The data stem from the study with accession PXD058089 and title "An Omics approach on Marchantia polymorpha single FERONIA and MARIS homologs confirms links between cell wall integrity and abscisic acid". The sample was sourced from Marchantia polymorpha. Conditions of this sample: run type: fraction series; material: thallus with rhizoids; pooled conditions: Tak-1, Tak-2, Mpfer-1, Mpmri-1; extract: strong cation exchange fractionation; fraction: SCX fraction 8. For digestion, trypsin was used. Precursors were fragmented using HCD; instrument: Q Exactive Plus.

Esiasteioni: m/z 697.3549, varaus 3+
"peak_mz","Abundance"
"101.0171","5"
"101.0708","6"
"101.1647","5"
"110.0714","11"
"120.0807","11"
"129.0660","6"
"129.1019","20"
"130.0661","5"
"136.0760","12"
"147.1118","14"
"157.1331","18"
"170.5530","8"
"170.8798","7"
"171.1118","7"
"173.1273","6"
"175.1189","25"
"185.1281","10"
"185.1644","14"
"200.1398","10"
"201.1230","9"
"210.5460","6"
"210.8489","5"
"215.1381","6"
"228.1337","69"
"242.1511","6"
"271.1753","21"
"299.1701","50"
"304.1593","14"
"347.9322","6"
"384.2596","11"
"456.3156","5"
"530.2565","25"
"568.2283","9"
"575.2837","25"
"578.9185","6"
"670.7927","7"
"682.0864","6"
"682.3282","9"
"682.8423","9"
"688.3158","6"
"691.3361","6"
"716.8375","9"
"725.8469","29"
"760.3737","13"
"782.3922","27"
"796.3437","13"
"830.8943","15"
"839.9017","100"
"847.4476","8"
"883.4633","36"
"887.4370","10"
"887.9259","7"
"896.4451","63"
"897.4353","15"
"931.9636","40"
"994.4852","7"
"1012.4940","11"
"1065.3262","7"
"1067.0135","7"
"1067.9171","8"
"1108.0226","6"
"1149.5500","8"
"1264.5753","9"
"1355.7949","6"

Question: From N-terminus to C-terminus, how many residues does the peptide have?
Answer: The peptide is 19 residues long.

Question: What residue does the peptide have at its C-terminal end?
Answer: Arginine, symbol R.

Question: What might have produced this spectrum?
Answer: GGLAIDLSVDHEPQKPEER - firm, 99%

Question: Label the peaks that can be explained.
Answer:
101.0708 → Imm-Q
110.0714 → Imm-H
157.1331 → int(LA-CO)
171.1118 → int(GL)
173.1273 → int(LS-CO)
175.1189 → y1
185.1281 → int(LA)
200.1398 → a3
201.1230 → int(LS)
228.1337 → b3
242.1511 → int(GLA)
271.1753 → a4
299.1701 → b4
304.1593 → y2
530.2565 → y4
575.2837 → y9^2
682.3282 → y11^2
716.8375 → y12-H2O^2
725.8469 → y12^2
782.3922 → y13^2
830.8943 → y14-H2O^2
839.9017 → y14^2
883.4633 → y7
887.4370 → y15-H2O^2
887.9259 → y15-NH3^2
896.4451 → y15^2
931.9636 → y16^2
994.4852 → y8-H2O
1012.4940 → y8
1149.5500 → y9
1264.5753 → y10

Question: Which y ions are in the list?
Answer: y1, y2, y4, y7, y8, y9, y10, y11, y12, y13, y14, y15 and y16.

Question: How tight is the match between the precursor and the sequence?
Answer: Expected m/z 697.3553; deviation -0.5 ppm.

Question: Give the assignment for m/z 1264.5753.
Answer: m/z 1264.5753 corresponds to y10, i.e. the last 10 residues (DHEPQKPEER), charge 1+.